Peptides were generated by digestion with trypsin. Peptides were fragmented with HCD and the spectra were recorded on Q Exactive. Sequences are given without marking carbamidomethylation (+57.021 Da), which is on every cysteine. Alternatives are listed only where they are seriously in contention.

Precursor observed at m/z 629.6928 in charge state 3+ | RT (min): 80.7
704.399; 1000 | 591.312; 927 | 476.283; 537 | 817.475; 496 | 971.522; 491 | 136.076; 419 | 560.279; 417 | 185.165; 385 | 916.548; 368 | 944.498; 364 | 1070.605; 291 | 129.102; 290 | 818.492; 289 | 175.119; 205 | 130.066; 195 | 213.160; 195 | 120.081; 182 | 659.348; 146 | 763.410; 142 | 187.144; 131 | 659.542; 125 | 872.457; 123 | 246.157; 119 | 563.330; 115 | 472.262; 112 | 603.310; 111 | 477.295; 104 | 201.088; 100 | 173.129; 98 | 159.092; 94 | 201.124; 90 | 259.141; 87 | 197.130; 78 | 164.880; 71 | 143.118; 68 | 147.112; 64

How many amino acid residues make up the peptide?
The peptide has 17 residues.

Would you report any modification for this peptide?
No reportable modification.

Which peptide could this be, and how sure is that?
* LVEMGKDVVVLLDSITR (99%)

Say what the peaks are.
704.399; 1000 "y6" | 591.312; 927 "y5" | 476.283; 537 "y4" | 817.475; 496 "y7" | 971.522; 491 "b9" | 136.076; 419 "?" | 560.279; 417 "?" | 185.165; 385 "a2" | 916.548; 368 "y8" | 944.498; 364 "?" | 1070.605; 291 "?" | 129.102; 290 "?" | 818.492; 289 "?" | 175.119; 205 "y1" | 130.066; 195 "?" | 213.160; 195 "b2" | 120.081; 182 "?" | 659.348; 146 "?" | 763.410; 142 "?" | 187.144; 131 "?" | 659.542; 125 "?" | 872.457; 123 "b8" | 246.157; 119 "?" | 563.330; 115 "?" | 472.262; 112 "?" | 603.310; 111 "?" | 477.295; 104 "?" | 201.088; 100 "?" | 173.129; 98 "internal SI-CO" | 159.092; 94 "?" | 201.124; 90 "internal SI" | 259.141; 87 "y2-NH3" | 197.130; 78 "?" | 164.880; 71 "?" | 143.118; 68 "?" | 147.112; 64 "?"

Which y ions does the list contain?
y1, y4, y5, y6, y7 and y8.

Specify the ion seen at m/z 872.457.
The peak at m/z 872.457 is assigned to b8, which represents the first 8 residues (LVEMGKDV), charge 1+.

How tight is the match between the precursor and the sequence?
With a calculated m/z of 629.6922, the error comes to +1.0 ppm.